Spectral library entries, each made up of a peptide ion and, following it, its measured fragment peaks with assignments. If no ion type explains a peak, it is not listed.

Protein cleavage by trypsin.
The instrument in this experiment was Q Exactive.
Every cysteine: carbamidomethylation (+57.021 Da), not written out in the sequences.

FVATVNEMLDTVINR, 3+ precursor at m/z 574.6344
102.055|9 (imm(E))
104.053|34 (imm(M))
120.081|100 (imm(F))
158.092|4 (y1-NH3)
171.113|5 (internal-VA)
173.128|20 (internal-TV-CO)
175.118|27 (y1)
183.113|5 (internal-TV-H2O)
201.123|18 (internal-TV)
219.149|57 (a2)
226.082|5 (internal-NE-H2O)
244.093|11 (internal-NE)
247.143|27 (b2)
272.134|19 (y2-NH3)
289.160|16 (y2)
318.180|6 (b3)
343.161|5 (internal-VNE)
402.246|52 (y3)
419.227|5 (b4)
501.311|22 (y4)
602.360|61 (y5)
699.377|8 (y6-H2O)
717.390|91 (y6)
830.468|39 (y7)
961.509|14 (y8)
Conf.: 0.99